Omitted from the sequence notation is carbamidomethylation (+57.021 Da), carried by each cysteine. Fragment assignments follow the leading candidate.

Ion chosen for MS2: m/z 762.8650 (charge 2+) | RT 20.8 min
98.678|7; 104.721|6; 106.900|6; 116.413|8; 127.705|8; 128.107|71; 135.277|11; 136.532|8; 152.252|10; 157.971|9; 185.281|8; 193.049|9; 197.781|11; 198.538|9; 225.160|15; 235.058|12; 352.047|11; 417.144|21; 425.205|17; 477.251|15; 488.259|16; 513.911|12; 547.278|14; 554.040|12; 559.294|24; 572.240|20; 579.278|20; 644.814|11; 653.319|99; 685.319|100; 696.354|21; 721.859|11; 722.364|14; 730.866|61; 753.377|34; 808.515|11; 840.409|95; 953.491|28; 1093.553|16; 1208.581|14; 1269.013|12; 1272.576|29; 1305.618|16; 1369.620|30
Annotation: 488.259 (y4), 559.294 (y5), 696.354 (y6), 753.377 (y7), 840.409 (y8), 953.491 (y9), 477.251 (y9++), 579.278 (y11++), 1272.576 (y12), 1369.620 (y13), 425.205 (b4), 572.240 (b5), 685.319 (b6), 1093.553 (y11-CH4SO), 547.278 (y11-CH4SO++), 1208.581 (y12-CH4SO), 128.107 (a1), 225.160 (a2), 730.866 (prec-CH4SO++), 417.144 (int(PDGM[Oxidation]))
Peptide call: [Acetyl]-IPDGM[Oxidation]ISGHANQAR [high, 90%]
Modifications: acetylation on the N-terminus and oxidation on M5; Chemical formula: C62H101N21O22S; Theoretical neutral mass: 1523.7151 Da; Share of listed intensity explained: 67%; Backbone bonds with an ion: 10 of 13

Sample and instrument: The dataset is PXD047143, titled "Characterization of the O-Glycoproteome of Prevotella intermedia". Sampled organism(s): Prevotella intermedia ATCC 25611 = DSM 20706. Recorded for this sample: strain: ATCC 25611. Cleavage enzyme: trypsin. The spectra were recorded on Orbitrap Fusion Lumos.